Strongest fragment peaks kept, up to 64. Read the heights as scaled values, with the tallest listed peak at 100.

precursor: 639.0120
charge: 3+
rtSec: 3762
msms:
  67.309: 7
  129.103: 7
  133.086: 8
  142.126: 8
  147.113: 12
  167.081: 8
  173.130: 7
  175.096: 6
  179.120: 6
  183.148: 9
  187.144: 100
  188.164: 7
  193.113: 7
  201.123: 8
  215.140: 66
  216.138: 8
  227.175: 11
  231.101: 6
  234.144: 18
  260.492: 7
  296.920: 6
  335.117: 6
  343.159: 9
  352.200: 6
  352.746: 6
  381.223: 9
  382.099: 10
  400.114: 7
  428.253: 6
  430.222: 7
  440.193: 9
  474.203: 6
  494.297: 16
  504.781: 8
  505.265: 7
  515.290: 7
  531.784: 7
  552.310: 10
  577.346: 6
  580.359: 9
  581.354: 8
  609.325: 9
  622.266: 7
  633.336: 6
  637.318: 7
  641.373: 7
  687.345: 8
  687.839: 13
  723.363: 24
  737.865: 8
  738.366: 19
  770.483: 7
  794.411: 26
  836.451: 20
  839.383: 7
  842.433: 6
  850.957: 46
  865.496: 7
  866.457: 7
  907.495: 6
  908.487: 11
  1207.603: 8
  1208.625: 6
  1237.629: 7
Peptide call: TLLITHSNQALNDLFSK
Est. probability: 99%
PTMs: none | Formula: C85H139N23O27 | Error: -3.6 ppm | Bond coverage: 11 of 16 | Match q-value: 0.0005 | Organism: Chlamydomonas reinhardtii | Observed mass: 1914.014 Da
Explained peaks:
a2	187.144
b2	215.140
y15 2+	850.957
y14 2+	794.411
y6	723.363
y7	836.451
y2	234.144
y4	494.297
y1	147.113
int LL	227.175
int THSN	440.193
y5	609.325
int LND	343.159
y13 2+	737.865
y2-H2O	216.138
b9 2+	504.781
y12 2+	687.345
y1-H2O	129.103
b10-NH3 2+	531.784
precursor-NH3 3+	633.336
y8	907.495
int ITH	352.200
y15-NH3 2+	842.433

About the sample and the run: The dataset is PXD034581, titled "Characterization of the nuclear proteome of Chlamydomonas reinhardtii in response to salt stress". Sample organism: Chlamydomonas reinhardtii. The sample: strain: CC-503 cw92 mt+; material: cells; extract: nuclear proteins; medium: TAP medium; time: 24 h. Cleaved with trypsin. Run on maXis.